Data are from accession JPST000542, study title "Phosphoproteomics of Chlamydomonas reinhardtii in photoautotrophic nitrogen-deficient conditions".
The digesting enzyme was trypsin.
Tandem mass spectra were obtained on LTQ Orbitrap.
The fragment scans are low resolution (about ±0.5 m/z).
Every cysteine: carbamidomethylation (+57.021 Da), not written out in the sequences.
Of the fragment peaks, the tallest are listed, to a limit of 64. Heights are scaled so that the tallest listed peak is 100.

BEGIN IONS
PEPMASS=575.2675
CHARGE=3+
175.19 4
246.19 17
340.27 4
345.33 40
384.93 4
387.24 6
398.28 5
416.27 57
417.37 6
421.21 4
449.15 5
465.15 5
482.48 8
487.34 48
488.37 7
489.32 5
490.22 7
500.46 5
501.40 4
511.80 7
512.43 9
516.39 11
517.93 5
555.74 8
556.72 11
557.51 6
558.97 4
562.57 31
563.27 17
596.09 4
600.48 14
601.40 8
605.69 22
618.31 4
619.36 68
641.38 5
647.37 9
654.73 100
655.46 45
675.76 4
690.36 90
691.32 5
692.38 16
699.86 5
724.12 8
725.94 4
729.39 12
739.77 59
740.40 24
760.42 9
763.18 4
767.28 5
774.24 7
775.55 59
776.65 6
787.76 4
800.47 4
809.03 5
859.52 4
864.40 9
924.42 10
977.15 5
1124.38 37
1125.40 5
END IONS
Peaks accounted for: y(1) +R = 175.19 | y(2) +A = 246.19 | y(3) +V = 345.33 | y(4) +A = 416.27 | y(5) +A = 487.34 | y(6) +L = 600.48 | y(7) +E = 729.39 | y(8) +A = 800.47 | b(9) = 924.42 | b(11) +AE = 1124.38 | b(11)++ = 562.57 | b(12)++ +L = 619.36 | b(13)++ +A = 654.73 | b(14)++ +A = 690.36 | b(15)++ +V = 739.77 | b(16)++ +A = 775.55 | b(10)-H3PO4++ = 449.15 | b(13)-H3PO4++ = 605.69 | b(14)-H3PO4++ = 641.38 | y(11)-H2O++ or y(11)-NH3++ = 556.72 | y(4) 13C = 417.37 | y(5) 13C = 488.37 | b(11) 13C = 1125.40
Interpretation: AAS[+79.9663]PSTEAEAELAAVAR (confidence 0.70); or AASPS[+79.9663]TEAEAELAAVAR (confidence 0.20); or AASPST[+79.9663]EAEAELAAVAR (confidence 0.05)
The site of the modification is ambiguous.
Measured neutral mass: 1722.781 Da